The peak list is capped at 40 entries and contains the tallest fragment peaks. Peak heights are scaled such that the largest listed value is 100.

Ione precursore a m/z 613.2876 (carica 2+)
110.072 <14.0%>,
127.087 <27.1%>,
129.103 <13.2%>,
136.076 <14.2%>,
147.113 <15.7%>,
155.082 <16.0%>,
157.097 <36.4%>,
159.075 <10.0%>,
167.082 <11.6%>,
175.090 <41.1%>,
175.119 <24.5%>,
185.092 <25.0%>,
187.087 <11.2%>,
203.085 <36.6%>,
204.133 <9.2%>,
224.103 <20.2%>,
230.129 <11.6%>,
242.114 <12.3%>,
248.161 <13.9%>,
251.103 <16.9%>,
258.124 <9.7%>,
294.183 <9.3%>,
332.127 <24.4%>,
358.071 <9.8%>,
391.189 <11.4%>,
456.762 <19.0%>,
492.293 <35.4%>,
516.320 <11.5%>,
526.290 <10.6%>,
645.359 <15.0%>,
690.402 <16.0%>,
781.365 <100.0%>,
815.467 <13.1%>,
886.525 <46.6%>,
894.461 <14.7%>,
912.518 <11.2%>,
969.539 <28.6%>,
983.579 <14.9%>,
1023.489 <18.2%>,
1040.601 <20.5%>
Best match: AMELPSMYQR
Certainty: 60%
Could also be: another sequence or form [40%]
Assigned peaks: 136.076 is immonium Y; 175.090 is a2; 175.119 is y1; 203.085 is b2; 332.127 is b3; 391.189 is y6^2; 781.365 is y6; 1023.489 is y8

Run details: Taxonomy: Bos taurus. Experimental condition: strain: Holstein; material: rumen epithelium. Protease used: trypsin. The mass spectrometer used was Q Exactive HF, with HCD as the fragmentation method.